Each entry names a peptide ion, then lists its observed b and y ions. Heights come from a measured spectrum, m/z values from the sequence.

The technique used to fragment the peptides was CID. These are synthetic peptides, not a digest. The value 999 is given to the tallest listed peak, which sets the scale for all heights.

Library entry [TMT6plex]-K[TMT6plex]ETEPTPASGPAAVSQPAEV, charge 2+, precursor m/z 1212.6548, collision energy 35
415.219;100 "y4+",543.277;20 "y5+",587.428;50 "b1+",630.309;10 "y6+",716.471;60 "b2+",
729.378;100 "y7+",777.432;40 "b11++",800.415;20 "y8+",812.951;360 "b12++",817.518;50 "b3+",
848.470;769 "b13++",898.004;859 "b14++",941.520;210 "b15++",946.561;420 "b4+",968.505;40 "y10+",
1005.549;999 "b16++",1025.526;60 "y11+",1043.614;20 "b5+",1054.075;40 "b17++",1089.594;190 "b18++",
1112.558;30 "y12+",1144.661;480 "b6+",1154.115;579 "b19++",1280.648;140 "y14+",1312.751;230 "b8+",
1381.696;100 "y15+",1399.783;170 "b9+",1456.805;170 "b10+",1478.749;120 "y16+",1624.895;110 "b12+",
1695.932;150 "b13+",1795.000;280 "b14+",1882.032;70 "b15+"

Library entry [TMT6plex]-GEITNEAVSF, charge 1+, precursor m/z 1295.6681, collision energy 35
416.234;90 "b2+",529.318;110 "b3+",630.366;90 "b4+",744.409;180 "b5+",873.452;639 "b6+",
944.489;889 "b7+",1043.557;999 "b8+",1130.589;440 "b9+"

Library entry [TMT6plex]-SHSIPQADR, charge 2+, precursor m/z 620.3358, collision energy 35
175.119;80 "y1+",290.146;30 "y2+",317.202;220 "b1+",327.692;10 "b4++",361.183;40 "y3+",
376.219;20 "b5++",393.709;20 "y7++",440.248;50 "b6++",454.261;190 "b2+",462.238;30 "y8++",
475.766;40 "b7++",489.242;20 "y4+",533.280;40 "b8++",541.293;509 "b3+",586.294;829 "y5+",
654.377;999 "b4+",699.378;170 "y6+",751.430;20 "b5+",786.410;370 "y7+",879.489;90 "b6+",
923.469;430 "y8+",950.526;60 "b7+",1065.553;739 "b8+"

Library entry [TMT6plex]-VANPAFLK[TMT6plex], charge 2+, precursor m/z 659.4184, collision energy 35
329.239;340 "b1+",376.276;330 "y1+",400.276;320 "b2+",402.763;10 "y5++",489.360;240 "y2+",
514.319;849 "b3+",611.371;80 "b4+",636.428;320 "y3+",682.409;150 "b5+",707.465;120 "y4+",
804.518;999 "y5+",829.477;210 "b6+",918.561;360 "y6+",942.561;220 "b7+",989.598;609 "y7+"

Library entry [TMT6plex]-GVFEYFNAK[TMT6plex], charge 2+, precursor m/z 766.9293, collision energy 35
287.192;210 "b1+",376.276;310 "y1+",386.260;470 "b2+",447.313;290 "y2+",533.328;320 "b3+",
561.356;420 "y3+",662.371;999 "b4+",708.424;589 "y4+",825.434;559 "b5+",871.488;969 "y5+",
972.503;320 "b6+",1000.530;430 "y6+",1086.546;410 "b7+",1147.599;769 "y7+",1157.583;320 "b8+",
1246.667;120 "y8+"

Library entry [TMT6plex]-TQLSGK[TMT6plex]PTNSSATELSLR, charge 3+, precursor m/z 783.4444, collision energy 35
331.218;67 "b1+",359.708;67 "y6++",459.276;133 "b2+",488.319;333 "y4+",537.340;932 "b6++",
572.361;200 "b3+",617.362;133 "y5+",636.390;533 "b8++",638.331;133 "y12++",659.393;266 "b4+",
693.411;266 "b9++",716.414;200 "b5+",718.409;133 "y6+",736.927;200 "b10++",789.446;200 "y7+",
816.960;200 "y13++",845.470;266 "y14++",866.486;200 "b13++",876.479;67 "y8+",888.986;266 "y15++",
931.007;999 "b14++",945.528;266 "y16++",963.511;200 "y9+",987.549;266 "b15++",1009.558;200 "y17++",
1031.065;599 "b16++",1073.672;266 "b6+",1077.553;266 "y10+",1087.607;733 "b17++",1275.654;466 "y12+"

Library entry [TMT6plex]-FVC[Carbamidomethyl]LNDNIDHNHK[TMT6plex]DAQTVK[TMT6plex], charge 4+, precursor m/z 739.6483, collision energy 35
288.700;15 "y3++",376.276;409 "y1+",377.239;212 "b1+",388.247;15 "y5++",416.596;30 "y7+++",
445.761;15 "y6++",462.282;76 "y8+++",475.344;227 "y2+",476.307;227 "b2+",500.296;91 "y9+++",
545.983;878 "y10+++",570.274;61 "b12+++",576.392;424 "y3+",584.325;197 "y11+++",622.020;106 "y12+++",
624.390;500 "y7++",636.338;318 "b3+",660.034;999 "y13+++",689.360;379 "b13+++",692.919;651 "y8++",
698.376;197 "y14+++",704.450;409 "y4+",727.702;802 "b14+++",729.356;182 "b10++",749.422;363 "b4+",
751.381;242 "b15+++",774.085;121 "y16+++",775.488;726 "y5+",786.377;348 "b11++",794.067;394 "b16+++",
818.470;560 "y10++",827.429;227 "y17+++",854.907;242 "b12++",860.452;288 "y18+++",863.465;212 "b5+",
875.984;666 "y11++",890.514;242 "y6+",932.526;257 "y12++",978.492;620 "b6+",989.547;151 "y13++",
1033.536;30 "b13++",1047.061;45 "y14++",1091.049;61 "b14++",1092.535;242 "b7+",1104.082;61 "y15++",
1126.568;15 "b15++",1160.624;15 "y16++",1190.597;15 "b16++",1205.619;106 "b8+",1247.772;15 "y7+",
1320.646;500 "b9+",1457.704;15 "b10+"

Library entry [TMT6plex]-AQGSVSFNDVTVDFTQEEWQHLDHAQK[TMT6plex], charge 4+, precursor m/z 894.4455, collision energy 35
301.207;30 "b1+",356.719;30 "y4++",359.872;20 "y7+++",376.276;110 "y1+",414.232;30 "y5++",
429.266;40 "b2+",464.584;70 "y9+++",470.774;40 "y6++",486.287;40 "b3+",504.334;70 "y2+",
539.304;80 "y7++",550.613;20 "y11+++",573.319;120 "b4+",575.371;90 "y3+",593.299;30 "y12+++",
603.333;30 "y8++",626.981;70 "y13+++",672.388;450 "b5+",676.004;130 "y14+++",696.373;220 "y9++",
712.430;110 "y4+",714.346;120 "y15+++",747.369;130 "y16+++",759.420;260 "b6+",760.894;180 "y10++",
781.052;250 "y17+++",814.075;180 "y18+++",825.415;310 "y11++",827.457;90 "y5+",852.417;60 "y19+++",
906.488;110 "b7+",940.541;569 "y6+",968.465;50 "y22+++",1000.804;20 "b24+++",1001.488;90 "y23+++",
1013.503;420 "y14++",1020.531;110 "b8+",1030.498;30 "y24+++",1049.505;50 "y25+++",1071.016;999 "y15++",
1077.600;50 "y7+",1120.550;440 "y16++",1135.558;270 "b9+",1171.074;839 "y17++",1205.659;20 "y8+",
1220.608;120 "y18++",1234.627;150 "b10+",1278.122;30 "y19++",1318.117;60 "b21++",1335.143;20 "y20++",
1335.674;120 "b11+",1374.659;10 "b22++",1391.738;20 "y9+",1432.172;20 "b23++",1434.743;40 "b12+",
1549.770;30 "b13+"

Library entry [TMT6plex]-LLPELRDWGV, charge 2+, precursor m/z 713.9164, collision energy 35
316.661;31 "y5++",343.254;566 "b1+",361.187;10 "y3+",456.338;731 "b2+",476.214;175 "y4+",
486.251;82 "y8++",533.827;536 "b7++",542.793;72 "y9++",553.391;21 "b3+",626.866;165 "b8++",
632.315;62 "y5+",655.377;330 "b9++",682.434;968 "b4+",745.399;999 "y6+",795.518;82 "b5+",
874.442;21 "y7+",971.495;989 "y8+",1066.646;21 "b7+",1084.579;381 "y9+",1252.725;21 "b8+"

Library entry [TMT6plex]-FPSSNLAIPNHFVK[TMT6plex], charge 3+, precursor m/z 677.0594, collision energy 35
376.276;490 "y1+",377.239;200 "b1+",380.239;300 "y4++",437.261;40 "y5++",474.291;130 "b2+",
475.344;609 "y2+",485.787;599 "y6++",542.329;170 "y7++",561.323;50 "b3+",577.848;20 "y8++",
622.413;589 "y3+",634.390;40 "y9++",648.355;70 "b4+",691.411;20 "y10++",704.383;200 "b11++",
734.927;20 "y11++",759.471;160 "y4+",762.398;430 "b5+",778.443;190 "y12++",827.451;310 "b13++",
873.514;100 "y5+",875.482;100 "b6+",946.520;579 "b7+",970.567;839 "y6+",1059.604;999 "b8+",
1083.651;30 "y7+",1154.688;20 "y8+",1267.772;10 "y9+",1270.699;40 "b10+"

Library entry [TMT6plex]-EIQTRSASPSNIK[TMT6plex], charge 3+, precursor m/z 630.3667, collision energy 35
359.213;250 "b1+",376.276;500 "y1+",394.247;156 "y5++",429.256;219 "b5++",437.763;94 "y6++",
472.297;219 "b2+",473.282;31 "y7++",489.360;281 "y2+",508.290;94 "b7++",551.806;219 "b8++",
600.355;281 "b3+",603.403;281 "y3+",643.849;62 "b10++",645.372;94 "y10++",690.435;219 "y4+",
700.870;406 "b11++",701.403;406 "b4+",709.402;219 "y11++",757.412;312 "b12++",765.944;999 "y12++",
787.488;687 "y5+",857.504;531 "b5+",874.520;187 "y6+",945.557;125 "y7+",1015.573;62 "b7+",
1032.589;156 "y8+",1102.605;94 "b8+"

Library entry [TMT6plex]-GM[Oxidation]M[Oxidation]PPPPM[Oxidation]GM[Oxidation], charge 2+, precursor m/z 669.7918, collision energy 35
223.075;80 "y2+",370.110;20 "y3+",434.227;60 "b2+",467.163;140 "y4+",564.216;180 "y5+",
581.262;999 "b3+",661.268;150 "y6+",678.315;110 "b4+",758.321;979 "y7+",775.368;90 "b5+",
872.421;70 "b6+",905.357;40 "y8+",1052.392;20 "y9+",1116.509;390 "b8+",1173.530;90 "b9+"

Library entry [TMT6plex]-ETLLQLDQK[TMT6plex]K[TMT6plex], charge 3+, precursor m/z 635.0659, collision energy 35
359.213;50 "b1+",367.270;20 "y2++",376.276;80 "y1+",431.300;999 "y3++",460.260;40 "b2+",
488.813;80 "y4++",545.355;90 "y5++",573.345;90 "b3+",609.385;80 "y6++",665.927;120 "y7++",
686.429;110 "b4+",722.469;60 "y8++",733.534;20 "y2+",764.461;70 "b9++",772.992;230 "y9++",
814.487;70 "b5+",861.592;30 "y3+",927.571;40 "b6+",976.619;30 "y4+",1042.598;390 "b7+",
1089.703;10 "y5+",1170.657;10 "b8+"